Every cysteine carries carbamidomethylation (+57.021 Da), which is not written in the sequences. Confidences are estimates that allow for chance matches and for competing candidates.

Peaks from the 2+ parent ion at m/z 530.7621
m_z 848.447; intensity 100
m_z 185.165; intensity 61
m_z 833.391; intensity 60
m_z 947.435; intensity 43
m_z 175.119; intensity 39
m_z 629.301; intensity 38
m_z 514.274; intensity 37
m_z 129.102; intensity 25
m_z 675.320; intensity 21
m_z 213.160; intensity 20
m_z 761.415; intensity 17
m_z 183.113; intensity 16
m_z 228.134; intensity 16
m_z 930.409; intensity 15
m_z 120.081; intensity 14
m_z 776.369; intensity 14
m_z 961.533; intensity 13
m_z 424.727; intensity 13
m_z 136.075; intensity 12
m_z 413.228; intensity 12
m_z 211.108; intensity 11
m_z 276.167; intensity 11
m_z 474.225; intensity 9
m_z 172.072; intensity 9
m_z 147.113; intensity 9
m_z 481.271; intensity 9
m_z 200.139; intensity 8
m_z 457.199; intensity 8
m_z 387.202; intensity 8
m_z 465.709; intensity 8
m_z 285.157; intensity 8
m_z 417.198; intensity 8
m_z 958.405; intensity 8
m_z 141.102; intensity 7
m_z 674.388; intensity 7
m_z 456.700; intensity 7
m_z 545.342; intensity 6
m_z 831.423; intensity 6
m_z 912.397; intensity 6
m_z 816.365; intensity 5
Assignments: 120.081: immonium F; 172.072: int(NG); 175.119: y_1; 200.139: a_2; 211.108: b_2-NH3; 228.134: b_2; 276.167: y_2; 285.157: b_3; 413.228: y_3; 417.198: y_7 2+; 465.709: y_8-NH3 2+; 474.225: y_8 2+; 514.274: y_4; 629.301: y_5; 776.369: y_6; 816.365: y_7-NH3; 833.391: y_7; 930.409: y_8-NH3; 947.435: y_8
Possible identities:
* INGFDTHTR - 99%
Modifications: none
Formula: C45H69N15O15
Precursor error: -0.1 ppm
Bonds covered: 8 of 8
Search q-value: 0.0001
Protein match: 3DE-3beta-reductase (101735876, A0A1B2G267)
Precursor neutral mass: 1059.510 Da
Order not fixed by the main ion series: none
Looks chimeric with: VLSSEELKR (2+), giving 213.160: b_2; 545.342: y_4; 674.388: y_5; 761.415: y_6; 848.447: y_7; 961.533: y_8

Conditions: Derived from Bombyx mori. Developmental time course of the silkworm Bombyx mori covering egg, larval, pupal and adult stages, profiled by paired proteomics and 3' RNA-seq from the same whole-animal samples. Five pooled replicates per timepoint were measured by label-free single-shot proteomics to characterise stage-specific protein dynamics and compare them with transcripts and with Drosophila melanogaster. Recorded for this sample: material: whole animal; time: egg, freshly laid (white); stage: egg. Digest: trypsin. Setup: Orbitrap Exploris 480, HCD.